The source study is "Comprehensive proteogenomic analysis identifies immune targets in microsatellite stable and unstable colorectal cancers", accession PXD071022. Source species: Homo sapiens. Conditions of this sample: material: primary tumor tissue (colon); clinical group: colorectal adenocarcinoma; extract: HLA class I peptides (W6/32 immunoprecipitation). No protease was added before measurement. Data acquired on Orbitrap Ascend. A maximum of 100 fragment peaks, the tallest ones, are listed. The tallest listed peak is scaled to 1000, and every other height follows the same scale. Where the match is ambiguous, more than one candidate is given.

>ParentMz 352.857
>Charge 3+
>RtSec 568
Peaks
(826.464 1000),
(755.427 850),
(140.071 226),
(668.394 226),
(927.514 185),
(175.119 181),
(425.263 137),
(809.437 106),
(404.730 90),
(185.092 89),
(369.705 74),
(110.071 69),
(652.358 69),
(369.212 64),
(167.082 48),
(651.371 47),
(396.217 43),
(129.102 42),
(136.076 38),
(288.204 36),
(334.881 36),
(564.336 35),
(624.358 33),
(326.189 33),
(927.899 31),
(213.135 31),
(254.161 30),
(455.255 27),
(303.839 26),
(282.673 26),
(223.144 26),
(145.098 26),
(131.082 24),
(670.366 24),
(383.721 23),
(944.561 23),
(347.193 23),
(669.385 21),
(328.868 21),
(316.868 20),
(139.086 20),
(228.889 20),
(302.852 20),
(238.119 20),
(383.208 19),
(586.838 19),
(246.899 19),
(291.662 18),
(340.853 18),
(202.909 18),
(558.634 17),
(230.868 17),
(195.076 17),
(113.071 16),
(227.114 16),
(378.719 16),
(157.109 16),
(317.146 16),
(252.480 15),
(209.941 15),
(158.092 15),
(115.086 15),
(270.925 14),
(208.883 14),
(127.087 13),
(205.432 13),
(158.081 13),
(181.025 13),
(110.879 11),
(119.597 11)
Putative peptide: ETASSRHLR
Confidence: 0.99
Share of listed intensity explained: 70%
Bonds covered: 7 of 8
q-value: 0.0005
From protein: Leucine zipper protein 1 (LUZP1, Q86V48)
Residues: 9-17
Precursor neutral mass: 1055.549 Da
Residues whose order the peaks leave open: S5-R6
Ion assignments: y1 +R = 175.119, y2 +L = 288.204, y3 +H = 425.263, y3++ = 213.135, y5 +SR = 668.394, y6 +S = 755.427, y6+++ = 252.480, y7 +A = 826.464, y8 +T = 927.514, y1-H2O = 157.109, y1-NH3 = 158.092, y4-NH3 = 564.336, y4-NH3++ = 282.673, y5-NH3 = 651.371, y5-NH3++ = 326.189, y6-H2O++ = 369.212, y6-NH3++ = 369.705, y7-NH3 = 809.437, y7-H2O++ = 404.730, y8-H2O++ = 455.255, Imm-H = 110.071